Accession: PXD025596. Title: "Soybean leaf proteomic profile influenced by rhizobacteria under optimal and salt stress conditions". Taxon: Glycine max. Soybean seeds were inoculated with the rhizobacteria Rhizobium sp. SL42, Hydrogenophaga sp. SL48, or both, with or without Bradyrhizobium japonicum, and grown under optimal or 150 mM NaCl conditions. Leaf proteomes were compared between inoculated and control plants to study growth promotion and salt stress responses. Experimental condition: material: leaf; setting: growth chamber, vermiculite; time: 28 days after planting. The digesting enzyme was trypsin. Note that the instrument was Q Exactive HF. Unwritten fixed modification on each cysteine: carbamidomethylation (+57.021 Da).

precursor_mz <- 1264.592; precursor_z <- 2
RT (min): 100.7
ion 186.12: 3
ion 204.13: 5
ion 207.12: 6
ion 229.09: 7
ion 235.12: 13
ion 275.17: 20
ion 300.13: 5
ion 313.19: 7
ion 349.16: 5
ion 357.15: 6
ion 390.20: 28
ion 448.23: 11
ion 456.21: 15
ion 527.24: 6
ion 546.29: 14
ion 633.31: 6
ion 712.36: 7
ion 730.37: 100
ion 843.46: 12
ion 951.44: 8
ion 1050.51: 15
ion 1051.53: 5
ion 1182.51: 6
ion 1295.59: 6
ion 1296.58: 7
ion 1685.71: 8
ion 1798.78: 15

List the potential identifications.
NNAGFPHNVVFDEDEIPSGVDAGK
P(correct): 0.99

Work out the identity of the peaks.
730.37 → y8
390.20 → y4
275.17 → y3
456.21 → int. PSGVD
1050.51 → b10
1798.78 → b16
546.29 → y6
235.12 → int. PH
843.46 → y9
448.23 → int. PHNV
951.44 → b9
1685.71 → b15
313.19 → int. NVV
712.36 → y8-H2O
229.09 → b2
207.12 → int. PH-CO
633.31 → y7
527.24 → int. PSGVDA
1182.51 → b23-H2O(2+)
1295.59 → b12-NH3
357.15 → b4
349.16 → int. PHN
204.13 → y2
300.13 → b3
186.12 → y2-H2O

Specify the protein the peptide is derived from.
Plastocyanin (LOC100499708, C6SVR0), residues 99 to 122; the same sequence is also encoded elsewhere (other genes: 2).